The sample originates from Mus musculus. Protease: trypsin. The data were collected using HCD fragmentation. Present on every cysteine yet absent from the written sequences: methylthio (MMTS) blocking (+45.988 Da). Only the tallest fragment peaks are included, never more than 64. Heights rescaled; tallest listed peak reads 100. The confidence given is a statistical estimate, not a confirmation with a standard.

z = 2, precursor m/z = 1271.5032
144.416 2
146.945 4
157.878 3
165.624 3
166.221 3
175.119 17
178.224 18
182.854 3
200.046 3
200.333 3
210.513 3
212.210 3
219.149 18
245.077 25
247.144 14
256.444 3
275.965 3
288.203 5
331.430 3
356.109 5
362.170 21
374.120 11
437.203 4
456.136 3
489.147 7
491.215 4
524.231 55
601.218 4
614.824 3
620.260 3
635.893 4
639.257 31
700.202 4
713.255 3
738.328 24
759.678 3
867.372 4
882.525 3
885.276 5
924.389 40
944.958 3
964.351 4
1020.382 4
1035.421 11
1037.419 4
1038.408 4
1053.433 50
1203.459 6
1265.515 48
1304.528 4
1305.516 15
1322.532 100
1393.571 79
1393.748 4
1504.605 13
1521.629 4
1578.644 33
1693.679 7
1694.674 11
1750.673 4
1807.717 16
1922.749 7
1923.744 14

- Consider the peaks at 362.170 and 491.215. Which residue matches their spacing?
  Observed difference: 129.045. Matching residue: glutamate (E). Residue mass: 129.043.

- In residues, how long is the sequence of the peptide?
  It contains 24 residues.

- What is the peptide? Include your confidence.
  1. FVDEEDGGDGQAGPDEGEVDSCLR (confidence 99%)

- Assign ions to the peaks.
  175.119 (y1) | 219.149 (a2) | 245.077 (internal-DE) | 247.144 (b2) | 288.203 (y2) | 356.109 (internal-DEE-18) | 362.170 (b3) | 374.120 (internal-DEE) | 437.203 (y3) | 489.147 (internal-DEED) | 491.215 (b4) | 524.231 (y4) | 620.260 (b5) | 639.257 (y5) | 738.328 (y6) | 867.372 (y7) | 924.389 (y8) | 964.351 (b9) | 1035.421 (y9-18) | 1053.433 (y9) | 1265.515 (y11) | 1304.528 (y12-18) | 1305.516 (y12-17) | 1322.532 (y12) | 1393.571 (y13) | 1504.605 (y14-17) | 1521.629 (y14) | 1578.644 (y15) | 1693.679 (y16) | 1694.674 (y16 iso1) | 1807.717 (y18) | 1922.749 (y19) | 1923.744 (y19 iso1)